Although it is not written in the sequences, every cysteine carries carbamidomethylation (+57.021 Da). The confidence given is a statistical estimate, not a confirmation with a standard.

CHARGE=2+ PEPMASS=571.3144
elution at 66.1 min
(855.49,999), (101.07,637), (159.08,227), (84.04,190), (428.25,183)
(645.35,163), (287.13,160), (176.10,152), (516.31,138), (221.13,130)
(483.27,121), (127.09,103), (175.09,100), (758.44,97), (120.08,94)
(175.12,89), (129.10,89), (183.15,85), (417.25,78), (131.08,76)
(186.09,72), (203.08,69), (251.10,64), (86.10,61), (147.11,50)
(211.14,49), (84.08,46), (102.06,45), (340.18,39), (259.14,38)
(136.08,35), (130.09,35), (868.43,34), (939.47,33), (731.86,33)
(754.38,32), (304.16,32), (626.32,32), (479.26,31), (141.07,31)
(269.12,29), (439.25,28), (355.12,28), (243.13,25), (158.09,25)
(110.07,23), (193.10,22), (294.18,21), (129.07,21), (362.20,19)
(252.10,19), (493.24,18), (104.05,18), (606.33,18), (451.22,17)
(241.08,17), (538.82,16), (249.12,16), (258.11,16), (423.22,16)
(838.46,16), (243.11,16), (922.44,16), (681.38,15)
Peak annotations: y1 +R (175.12), y2 +E (304.16), y3 +I (417.25), y4 +V (516.31), y5 +E (645.35), y6 +L (758.44), y7 +P (855.49), y7++ (428.25), b2 +TG (159.08), b3 +Q (287.13), b8 (838.46), y1-NH3 (158.09), y8-H2O++ (483.27), b2-H2O (141.07), b3-H2O (269.12), b5-H2O (479.26), a2 (131.08), a3 (259.14), int PL-CO (183.15), int GQ (186.09), int PL (211.14), int LE (243.13), int PLE (340.18), int PLEV (439.25), int PLEVIE (681.38), immonium E-H2O (84.04), immonium L/I (86.10), immonium Q (101.07), immonium E (102.06)
Peptide matches:
1. TGQPLEVIER: near certain
Mods: none
Elemental formula: C49H84N14O17
Calculated monoisotopic mass: 1140.6139 Da
Share of listed intensity explained: 72%
Bond coverage: 8 of 9
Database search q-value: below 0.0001
Protein's organism: Bacillus atrophaeus
Precursor neutral mass: 1140.614 Da
Stretches of unproven order: T1-G2

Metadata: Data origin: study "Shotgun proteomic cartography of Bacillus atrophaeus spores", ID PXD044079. Species: Bacillus atrophaeus ATCC 9372. Sample conditions: strain: ATCC 9372; material: spores; extract: SDS-PAGE single band, trypsin digest. Protease used: trypsin. Recorded on Q Exactive HF.